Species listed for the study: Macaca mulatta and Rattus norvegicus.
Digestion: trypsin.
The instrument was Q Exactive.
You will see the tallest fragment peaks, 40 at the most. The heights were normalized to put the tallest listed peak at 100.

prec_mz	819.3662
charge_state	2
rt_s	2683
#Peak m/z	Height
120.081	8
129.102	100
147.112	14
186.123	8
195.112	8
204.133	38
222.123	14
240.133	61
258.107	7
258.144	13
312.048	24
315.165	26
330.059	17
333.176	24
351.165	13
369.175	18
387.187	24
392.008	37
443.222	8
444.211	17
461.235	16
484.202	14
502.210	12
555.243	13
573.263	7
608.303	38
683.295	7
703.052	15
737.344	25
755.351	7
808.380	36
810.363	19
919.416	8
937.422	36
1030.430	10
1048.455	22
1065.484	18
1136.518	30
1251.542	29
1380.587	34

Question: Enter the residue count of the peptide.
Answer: Residues: 14.

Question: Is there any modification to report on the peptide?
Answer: No.

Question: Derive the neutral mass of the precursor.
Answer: The expression (m/z − 1.00728) × 2 evaluates to 1636.718 Da.

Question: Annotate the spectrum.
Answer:
147.112,y1 +K
204.133,y2 +G
333.176,y3 +E
461.235,y4 +Q
608.303,y5 +F
737.344,y6 +E
808.380,y7 +A
937.422,y8 +E
1065.484,y9 +Q
1136.518,y10 +A
1251.542,y11 +D
1380.587,y12 +E
258.144,b2 +EK
387.187,b3 +E
502.210,b4 +D
1030.430,b9
129.102,y1-H2O
186.123,y2-H2O
315.165,y3-H2O
443.222,y4-H2O
444.211,y4-NH3
919.416,y8-H2O
1048.455,y9-NH3
240.133,b2-H2O
369.175,b3-H2O
484.202,b4-H2O
555.243,b5-H2O
683.295,b6-H2O
810.363,precursor-H2O^2+
258.107,int QE
120.081,Imm-F

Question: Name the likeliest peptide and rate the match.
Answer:
  EKEDAQEAEFQEGK (near certain)

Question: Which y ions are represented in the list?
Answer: y1, y2, y3, y4, y5, y6, y7, y8, y9, y10, y11 and y12.

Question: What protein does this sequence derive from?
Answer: A-kinase anchoring protein 12 (AKAP12, F7FKM0, Macaca mulatta), residues 1738 to 1751; the same sequence is also encoded elsewhere (other genes: 1).